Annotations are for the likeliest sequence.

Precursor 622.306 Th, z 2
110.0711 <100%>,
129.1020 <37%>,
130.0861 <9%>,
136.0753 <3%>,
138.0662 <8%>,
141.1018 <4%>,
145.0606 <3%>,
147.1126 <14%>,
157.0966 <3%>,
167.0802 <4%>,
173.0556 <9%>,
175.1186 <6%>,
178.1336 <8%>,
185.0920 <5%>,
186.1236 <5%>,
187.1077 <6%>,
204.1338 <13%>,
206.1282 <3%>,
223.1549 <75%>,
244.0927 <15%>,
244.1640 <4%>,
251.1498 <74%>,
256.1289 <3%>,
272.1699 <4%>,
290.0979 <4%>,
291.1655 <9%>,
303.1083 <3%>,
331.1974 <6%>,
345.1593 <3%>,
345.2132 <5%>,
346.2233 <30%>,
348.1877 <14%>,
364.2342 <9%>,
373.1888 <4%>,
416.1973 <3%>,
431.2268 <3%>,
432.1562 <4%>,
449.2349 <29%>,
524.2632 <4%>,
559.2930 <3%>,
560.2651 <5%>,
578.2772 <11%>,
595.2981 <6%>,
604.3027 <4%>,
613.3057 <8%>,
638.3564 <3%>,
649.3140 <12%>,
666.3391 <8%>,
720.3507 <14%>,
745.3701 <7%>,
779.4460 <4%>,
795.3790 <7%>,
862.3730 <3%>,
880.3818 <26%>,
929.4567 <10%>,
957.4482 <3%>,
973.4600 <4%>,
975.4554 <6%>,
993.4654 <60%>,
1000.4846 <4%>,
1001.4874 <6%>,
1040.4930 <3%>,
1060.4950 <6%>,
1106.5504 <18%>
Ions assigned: H immonium = 110.0711, y1-H2O = 129.1020, y1-NH3 = 130.0861, GS internal = 145.0606, y1 = 147.1126, y2-H2O = 186.1236, y2-NH3 = 187.1077, y2 = 204.1338, a2 = 223.1549, b2 = 251.1498, y3 = 291.1655, LC(+57.02)A internal = 345.1593, b3-H2O = 346.2233, y4 = 348.1877, b3 = 364.2342, LC(+57.02)AA internal = 416.1973, y5-H2O = 431.2268, C(+57.02)AAE internal = 432.1562, y5 = 449.2349, b4 = 524.2632, y6-H2O = 560.2651, y6 = 578.2772, b5 = 595.2981, precursor-H2O^2 = 613.3057, y7 = 649.3140, b6 = 666.3391, y8 = 720.3507, b7 = 795.3790, y9-H2O = 862.3730, y9 = 880.3818, y10-H2O = 975.4554, y10 = 993.4654, y11 = 1106.5504
Peptide call: HLLC(+57.02)AAETGSGK (0.99)
Mods: carbamidomethylation on C4
Chemical formula: C51H86N16O18S
Calculated monoisotopic mass: 1242.6027 Da
Backbone bonds with an ion: 11 of 11
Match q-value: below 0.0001
Species: Mus musculus
Precursor neutral mass: 1242.597 Da
Order taken from the database: none

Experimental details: This one is from Mus musculus. Digestion was done with trypsin. Mass spectrometer Orbitrap Exploris 480, fragmentation HCD.